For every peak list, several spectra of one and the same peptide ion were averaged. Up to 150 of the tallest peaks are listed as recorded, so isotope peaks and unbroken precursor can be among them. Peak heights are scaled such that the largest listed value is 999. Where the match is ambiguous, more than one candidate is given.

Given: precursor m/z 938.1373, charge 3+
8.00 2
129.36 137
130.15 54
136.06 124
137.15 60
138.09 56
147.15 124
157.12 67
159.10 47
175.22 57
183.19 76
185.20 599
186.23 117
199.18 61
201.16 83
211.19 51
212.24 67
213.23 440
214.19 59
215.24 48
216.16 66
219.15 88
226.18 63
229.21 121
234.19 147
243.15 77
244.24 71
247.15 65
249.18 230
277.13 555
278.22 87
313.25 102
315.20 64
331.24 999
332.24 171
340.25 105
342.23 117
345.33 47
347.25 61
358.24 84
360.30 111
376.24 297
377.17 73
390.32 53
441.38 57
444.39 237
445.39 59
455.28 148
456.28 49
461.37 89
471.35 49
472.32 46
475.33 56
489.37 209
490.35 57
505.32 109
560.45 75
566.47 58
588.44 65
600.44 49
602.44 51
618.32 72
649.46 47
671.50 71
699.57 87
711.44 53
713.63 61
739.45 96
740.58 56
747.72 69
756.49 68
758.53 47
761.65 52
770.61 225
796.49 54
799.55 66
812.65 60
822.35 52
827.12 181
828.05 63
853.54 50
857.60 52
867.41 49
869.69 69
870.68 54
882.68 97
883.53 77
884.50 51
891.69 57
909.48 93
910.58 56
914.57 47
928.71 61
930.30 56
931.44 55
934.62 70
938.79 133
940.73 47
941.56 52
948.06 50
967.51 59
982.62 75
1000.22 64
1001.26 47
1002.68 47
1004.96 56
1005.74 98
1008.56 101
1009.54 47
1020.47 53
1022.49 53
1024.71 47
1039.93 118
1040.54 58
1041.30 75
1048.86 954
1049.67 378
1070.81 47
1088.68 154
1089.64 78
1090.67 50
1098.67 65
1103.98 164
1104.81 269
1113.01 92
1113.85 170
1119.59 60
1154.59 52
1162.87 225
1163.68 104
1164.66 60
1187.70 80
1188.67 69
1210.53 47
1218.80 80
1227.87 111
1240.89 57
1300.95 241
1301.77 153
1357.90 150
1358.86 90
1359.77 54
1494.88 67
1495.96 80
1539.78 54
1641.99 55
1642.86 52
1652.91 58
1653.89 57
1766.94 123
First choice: LVFEVEPNQDFHGLVC(cam)EGANLLPSK
Assignment confidence: 0.99
Modified residues: carbamidomethylation on C16
Formula: C126H194N32O39S
Calculated mass: 2811.3902 Da
Cleavages seen: 17 of 24
Residues whose order the peaks leave open: L1-V2, N8-D10, G13-L14, C16-E17, G18-A19, N20-L21
Peak annotations: 147.15 (y1); 185.20 (a2); 213.23 (b2); 234.19 (y2); 313.25 (y3-H2O); 331.24 (y3); 342.23 (b3-H2O); 360.30 (b3); 444.39 (y4); 445.39 (y4 iso1); 461.37 (a4); 471.35 (b4-H2O); 489.37 (b4); 490.35 (b4 iso1); 588.44 (b5); 671.50 (y6); 699.57 (y19^3 or b6-H2O); 796.49 (b7-H2O); 799.55 (y8); 1000.22 (y18^2); 1048.86 (y19^2); 1088.68 (y10); 1089.64 (y10 iso1); 1113.01 (y20^2); 1154.59 (b10-NH3); 1162.87 (y21^2); 1187.70 (y11); 1188.67 (y11 iso1); 1300.95 (y23^2); 1357.90 (y13); 1358.86 (y13 iso1); 1494.88 (y14); 1641.99 (y15); 1642.86 (y15 iso1)

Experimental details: The sample originates from Zea mays. Fragmentation type: HCD. Fragment m/z values are accurate only to about 0.5.